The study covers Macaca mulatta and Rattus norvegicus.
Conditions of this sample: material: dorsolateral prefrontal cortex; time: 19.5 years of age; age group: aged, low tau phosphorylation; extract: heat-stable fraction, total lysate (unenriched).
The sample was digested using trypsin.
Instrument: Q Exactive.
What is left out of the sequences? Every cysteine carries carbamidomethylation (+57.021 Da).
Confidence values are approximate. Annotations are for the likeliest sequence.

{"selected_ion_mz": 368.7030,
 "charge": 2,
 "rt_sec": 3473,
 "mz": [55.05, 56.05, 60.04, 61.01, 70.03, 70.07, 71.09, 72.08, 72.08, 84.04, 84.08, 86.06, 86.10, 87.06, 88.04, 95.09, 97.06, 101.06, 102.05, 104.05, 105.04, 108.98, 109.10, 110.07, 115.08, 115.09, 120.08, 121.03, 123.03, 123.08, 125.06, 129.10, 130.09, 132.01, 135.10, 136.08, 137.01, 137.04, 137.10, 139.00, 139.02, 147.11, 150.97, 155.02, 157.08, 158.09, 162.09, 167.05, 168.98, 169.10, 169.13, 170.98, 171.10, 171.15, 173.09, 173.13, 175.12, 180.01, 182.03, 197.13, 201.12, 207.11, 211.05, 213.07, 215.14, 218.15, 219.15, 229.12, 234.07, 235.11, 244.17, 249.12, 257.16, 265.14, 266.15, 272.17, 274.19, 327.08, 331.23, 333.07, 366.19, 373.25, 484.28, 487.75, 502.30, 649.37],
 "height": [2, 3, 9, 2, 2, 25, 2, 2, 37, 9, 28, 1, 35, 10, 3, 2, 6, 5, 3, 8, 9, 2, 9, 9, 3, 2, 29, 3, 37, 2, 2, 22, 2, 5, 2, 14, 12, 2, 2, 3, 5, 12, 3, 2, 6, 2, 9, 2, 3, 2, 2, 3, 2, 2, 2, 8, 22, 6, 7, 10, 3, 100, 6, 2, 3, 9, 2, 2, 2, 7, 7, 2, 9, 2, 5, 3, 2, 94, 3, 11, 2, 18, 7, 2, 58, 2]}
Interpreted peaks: 147.11 [y1]; 331.23 [y3]; 502.30 [y5]; 649.37 [y6]; 235.11 [b2]; 129.10 [y1-H2O]; 130.09 [y1-NH3]; 60.04 [a1]; 207.11 [a2]; 84.08 [K-NH3 immonium]; 86.10 [L/I immonium]; 87.06 [N immonium]; 120.08 [F immonium]
Candidate sequences:
* SFNGAIK 75%
Observed mass: 735.391 Da